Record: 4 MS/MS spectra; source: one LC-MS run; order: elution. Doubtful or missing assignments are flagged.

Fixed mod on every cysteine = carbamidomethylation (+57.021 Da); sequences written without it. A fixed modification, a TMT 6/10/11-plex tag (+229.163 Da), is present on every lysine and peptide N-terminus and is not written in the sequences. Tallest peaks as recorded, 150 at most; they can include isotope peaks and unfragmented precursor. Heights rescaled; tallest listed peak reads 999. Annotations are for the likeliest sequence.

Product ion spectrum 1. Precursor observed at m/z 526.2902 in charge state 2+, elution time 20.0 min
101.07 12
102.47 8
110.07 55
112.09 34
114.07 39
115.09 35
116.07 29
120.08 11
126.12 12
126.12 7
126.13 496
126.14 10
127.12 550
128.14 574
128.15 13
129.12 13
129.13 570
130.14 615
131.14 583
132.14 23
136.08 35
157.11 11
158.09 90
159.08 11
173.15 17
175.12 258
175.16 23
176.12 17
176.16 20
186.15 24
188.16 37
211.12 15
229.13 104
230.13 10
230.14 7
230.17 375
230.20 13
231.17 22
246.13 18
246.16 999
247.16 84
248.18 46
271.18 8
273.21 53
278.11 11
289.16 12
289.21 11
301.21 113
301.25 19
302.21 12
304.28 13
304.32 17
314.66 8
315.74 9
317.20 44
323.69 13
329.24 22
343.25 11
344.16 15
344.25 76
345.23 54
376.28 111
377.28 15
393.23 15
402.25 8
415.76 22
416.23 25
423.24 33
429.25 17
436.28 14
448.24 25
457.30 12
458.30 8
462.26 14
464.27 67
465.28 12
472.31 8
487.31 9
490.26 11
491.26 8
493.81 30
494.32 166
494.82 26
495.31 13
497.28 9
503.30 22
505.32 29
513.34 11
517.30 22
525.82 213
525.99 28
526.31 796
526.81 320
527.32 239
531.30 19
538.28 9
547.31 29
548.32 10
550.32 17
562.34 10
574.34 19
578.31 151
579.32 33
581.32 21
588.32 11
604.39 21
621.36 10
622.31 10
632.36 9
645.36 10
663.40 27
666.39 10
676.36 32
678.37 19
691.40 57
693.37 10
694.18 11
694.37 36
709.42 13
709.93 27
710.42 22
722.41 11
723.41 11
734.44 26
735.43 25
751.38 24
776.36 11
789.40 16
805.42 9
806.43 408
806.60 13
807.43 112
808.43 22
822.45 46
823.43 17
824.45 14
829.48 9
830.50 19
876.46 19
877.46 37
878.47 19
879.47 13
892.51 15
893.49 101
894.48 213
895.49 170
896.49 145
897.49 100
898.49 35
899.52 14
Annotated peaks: 175.12: y1 | 246.16: y2 | 588.32: y5 | 751.38: y6 | 301.21: b1 | 464.27: b2 | 578.31: b3 | 691.40: b4 | 806.43: b5 | 877.46: b6 | 157.11: y1-H2O | 158.09: y1-NH3 | 229.13: y2-NH3 | 344.16: y3-NH3 | 789.40: b5-NH3 | 273.21: a1 | 436.28: a2 | 550.32: a3 | 663.40: a4 | 278.11: internal YN | 112.09: immonium R-NH3 | 129.12: immonium R | 136.08: immonium Y | 230.17: intact tag | 126.12: reporter ion | 126.12: reporter ion | 126.13: reporter ion | 127.12: reporter ion | 128.14: reporter ion | 129.13: reporter ion | 130.14: reporter ion | 131.14: reporter ion | 132.14: reporter ion iso1 | 176.12: y1 iso1 | 230.13: y2-NH3 iso1 | 231.17: intact tag iso1 | 247.16: y2 iso1 | 302.21: b1 iso1 | 579.32: b3 iso1 | 807.43: b5 iso1 | 808.43: b5 iso2
Hits: {"AYNLDAR": "leaning"}

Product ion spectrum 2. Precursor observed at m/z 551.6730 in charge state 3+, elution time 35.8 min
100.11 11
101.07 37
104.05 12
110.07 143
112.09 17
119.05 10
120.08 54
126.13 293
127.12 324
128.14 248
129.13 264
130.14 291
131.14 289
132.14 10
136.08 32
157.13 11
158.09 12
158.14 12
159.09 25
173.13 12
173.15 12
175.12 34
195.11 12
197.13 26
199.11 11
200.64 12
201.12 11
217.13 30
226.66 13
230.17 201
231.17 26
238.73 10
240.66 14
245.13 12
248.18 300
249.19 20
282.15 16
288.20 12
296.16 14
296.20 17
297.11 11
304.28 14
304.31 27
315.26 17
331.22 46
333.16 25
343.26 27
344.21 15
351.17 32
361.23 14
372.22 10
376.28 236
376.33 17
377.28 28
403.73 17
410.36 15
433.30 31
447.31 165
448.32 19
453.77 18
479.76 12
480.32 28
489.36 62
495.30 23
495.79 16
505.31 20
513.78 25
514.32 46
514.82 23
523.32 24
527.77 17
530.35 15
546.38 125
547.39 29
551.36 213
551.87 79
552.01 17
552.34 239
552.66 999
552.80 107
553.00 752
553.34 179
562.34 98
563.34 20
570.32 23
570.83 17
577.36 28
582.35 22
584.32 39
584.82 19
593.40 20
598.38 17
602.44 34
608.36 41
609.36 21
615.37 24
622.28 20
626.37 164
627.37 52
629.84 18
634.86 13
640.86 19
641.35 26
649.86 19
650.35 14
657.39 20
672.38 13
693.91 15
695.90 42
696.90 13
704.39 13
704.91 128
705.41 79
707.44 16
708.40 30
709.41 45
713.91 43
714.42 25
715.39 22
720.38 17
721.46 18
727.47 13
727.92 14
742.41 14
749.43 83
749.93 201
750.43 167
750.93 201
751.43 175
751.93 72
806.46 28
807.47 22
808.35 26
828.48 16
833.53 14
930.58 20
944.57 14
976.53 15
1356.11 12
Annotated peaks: 376.28: y1 | 447.31: y2 | 546.38: y3 | 833.53: y6 | 930.58: y7 | 514.32: y8^2 | 331.22: b1 | 626.37: b4 | 505.31: y8-H2O^2 | 608.36: b4-H2O | 976.53: b8-H2O | 598.38: a4 | 282.15: internal PPS | 296.16: internal PPT | 230.17: intact tag | 126.13: reporter ion | 127.12: reporter ion | 128.14: reporter ion | 129.13: reporter ion | 130.14: reporter ion | 131.14: reporter ion | 132.14: reporter ion iso1 | 231.17: intact tag iso1 | 377.28: y1 iso1 | 448.32: y2 iso1 | 514.82: y8^2 iso1 | 547.39: y3 iso1 | 609.36: b4-H2O iso1 | 627.37: b4 iso1
Hits: {"TPPTPPSSIVAK": "fairly confident"}
Molecular formula: C70[13C]8H131N15[15N]2O21; Share of listed intensity explained: 33%; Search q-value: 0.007
Probably co-isolated: LHLQGQTM[Oxidation]QDPFGEK, charge 4, m/z 551.55; its peaks: 562.34: y3 | 593.40: b3 | 709.41: y4 | 806.46: y5

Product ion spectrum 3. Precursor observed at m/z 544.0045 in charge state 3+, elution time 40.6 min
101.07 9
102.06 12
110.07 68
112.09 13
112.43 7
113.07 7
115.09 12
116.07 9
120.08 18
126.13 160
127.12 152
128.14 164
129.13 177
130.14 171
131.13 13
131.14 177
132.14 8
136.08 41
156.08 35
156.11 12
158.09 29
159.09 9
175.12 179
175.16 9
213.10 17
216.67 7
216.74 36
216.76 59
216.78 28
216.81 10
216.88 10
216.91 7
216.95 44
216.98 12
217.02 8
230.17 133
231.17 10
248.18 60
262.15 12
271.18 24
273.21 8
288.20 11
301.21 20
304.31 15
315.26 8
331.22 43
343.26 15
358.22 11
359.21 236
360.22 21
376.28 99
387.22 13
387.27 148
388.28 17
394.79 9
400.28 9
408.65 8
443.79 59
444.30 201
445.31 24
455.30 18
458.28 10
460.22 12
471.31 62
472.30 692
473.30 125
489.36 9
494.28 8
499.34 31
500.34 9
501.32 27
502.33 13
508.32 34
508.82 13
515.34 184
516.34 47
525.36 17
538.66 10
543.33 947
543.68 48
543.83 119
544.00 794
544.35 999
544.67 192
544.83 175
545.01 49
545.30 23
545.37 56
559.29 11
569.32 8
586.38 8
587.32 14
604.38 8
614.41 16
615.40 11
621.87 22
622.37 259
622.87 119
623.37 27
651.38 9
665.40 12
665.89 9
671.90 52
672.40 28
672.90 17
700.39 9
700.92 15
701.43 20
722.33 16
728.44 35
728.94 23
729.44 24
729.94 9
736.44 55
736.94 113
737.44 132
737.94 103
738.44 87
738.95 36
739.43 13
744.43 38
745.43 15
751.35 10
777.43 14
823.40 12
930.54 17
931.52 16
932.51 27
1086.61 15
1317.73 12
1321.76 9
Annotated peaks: 175.12: y1 | 288.20: y2 | 387.27: y3 | 665.40: y9^2 | 301.21: b1 | 443.79: b4^2 | 508.32: b5^2 | 622.37: b7^2 | 671.90: b8^2 | 158.09: y1-NH3 | 271.18: y2-NH3 | 273.21: a1 | 544.00: precursor^3 | 586.38: internal LKD | 102.06: immonium E | 112.09: immonium R-NH3 | 230.17: intact tag | 126.13: reporter ion | 127.12: reporter ion | 128.14: reporter ion | 129.13: reporter ion | 130.14: reporter ion | 131.14: reporter ion | 132.14: reporter ion iso1 | 231.17: intact tag iso1 | 388.28: y3 iso1 | 508.82: b5^2 iso1 | 622.87: b7^2 iso1 | 623.37: b7^2 iso2 | 672.40: b8^2 iso1 | 672.90: b8^2 iso2
Hits: {"ALKDEIDVLR": "fairly confident"}
Molecular formula: C67[13C]8H130N16[15N]2O21; Share of listed intensity explained: 33%; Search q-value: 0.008

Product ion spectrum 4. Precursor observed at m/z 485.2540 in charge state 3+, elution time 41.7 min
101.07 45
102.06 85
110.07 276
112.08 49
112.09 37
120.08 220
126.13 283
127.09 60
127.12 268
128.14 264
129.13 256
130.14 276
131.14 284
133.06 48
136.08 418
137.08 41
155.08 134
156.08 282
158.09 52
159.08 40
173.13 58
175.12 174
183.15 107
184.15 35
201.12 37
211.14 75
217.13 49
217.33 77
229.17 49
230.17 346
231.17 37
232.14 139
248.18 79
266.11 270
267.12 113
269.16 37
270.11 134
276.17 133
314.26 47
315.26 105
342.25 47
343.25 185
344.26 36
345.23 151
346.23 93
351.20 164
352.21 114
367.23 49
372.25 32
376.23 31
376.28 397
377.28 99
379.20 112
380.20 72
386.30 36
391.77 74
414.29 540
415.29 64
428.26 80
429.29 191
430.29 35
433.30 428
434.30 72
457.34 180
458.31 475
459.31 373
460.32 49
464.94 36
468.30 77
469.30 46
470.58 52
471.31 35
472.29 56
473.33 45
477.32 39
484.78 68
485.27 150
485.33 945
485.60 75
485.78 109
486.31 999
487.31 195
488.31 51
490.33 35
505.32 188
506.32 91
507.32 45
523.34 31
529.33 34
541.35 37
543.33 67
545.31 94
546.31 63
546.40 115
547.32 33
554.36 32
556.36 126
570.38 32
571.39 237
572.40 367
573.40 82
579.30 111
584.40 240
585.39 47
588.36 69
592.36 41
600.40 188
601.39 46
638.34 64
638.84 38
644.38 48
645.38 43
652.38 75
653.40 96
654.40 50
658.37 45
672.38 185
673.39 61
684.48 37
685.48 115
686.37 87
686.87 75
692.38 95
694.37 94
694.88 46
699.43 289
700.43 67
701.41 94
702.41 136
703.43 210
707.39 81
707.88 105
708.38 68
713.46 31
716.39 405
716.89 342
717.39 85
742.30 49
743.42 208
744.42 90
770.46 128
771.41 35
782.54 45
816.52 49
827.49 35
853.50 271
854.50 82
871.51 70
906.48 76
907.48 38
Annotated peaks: -
Hits: unknown

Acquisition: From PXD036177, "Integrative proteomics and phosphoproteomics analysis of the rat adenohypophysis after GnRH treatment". Taxonomy: Rattus norvegicus. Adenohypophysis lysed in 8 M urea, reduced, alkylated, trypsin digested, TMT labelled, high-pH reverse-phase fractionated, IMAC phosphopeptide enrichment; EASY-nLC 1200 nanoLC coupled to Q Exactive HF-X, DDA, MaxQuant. Recorded for this sample: material: adenohypophysis; multiplexed conditions: negative control and GnRH (gonadorelin) treated. The digest was prepared with trypsin. The peptide ions were fragmented by HCD.